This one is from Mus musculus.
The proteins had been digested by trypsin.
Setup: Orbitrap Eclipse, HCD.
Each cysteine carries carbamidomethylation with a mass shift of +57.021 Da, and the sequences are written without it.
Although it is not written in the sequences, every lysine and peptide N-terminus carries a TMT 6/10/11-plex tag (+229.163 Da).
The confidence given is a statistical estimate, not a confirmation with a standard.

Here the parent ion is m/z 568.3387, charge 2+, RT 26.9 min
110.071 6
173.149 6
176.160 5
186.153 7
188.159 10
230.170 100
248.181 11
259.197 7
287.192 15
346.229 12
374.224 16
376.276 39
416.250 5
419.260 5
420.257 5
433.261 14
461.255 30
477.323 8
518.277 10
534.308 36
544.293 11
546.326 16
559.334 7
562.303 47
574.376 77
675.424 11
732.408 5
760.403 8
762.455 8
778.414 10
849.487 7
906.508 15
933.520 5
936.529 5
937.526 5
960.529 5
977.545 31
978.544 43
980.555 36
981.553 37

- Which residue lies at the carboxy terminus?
  Residue: lysine (K).

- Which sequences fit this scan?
  GSSTPTK [0.99]

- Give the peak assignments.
  376.28 y(1)+, 477.32 y(2)+, 574.38 y(3)+, 675.42 y(4)+, 762.46 y(5)+, 849.49 y(6)+, 287.19 b(1)+, 374.22 b(2)+, 461.26 b(3)+, 562.30 b(4)+, 760.40 b(6)+, 544.29 b(4)-H2O+, 259.20 a(1)+, 346.23 a(2)+, 433.26 a(3)+, 534.31 a(4)+, 732.41 a(6)+, 559.33 prec-H2O++, 230.17 intact tag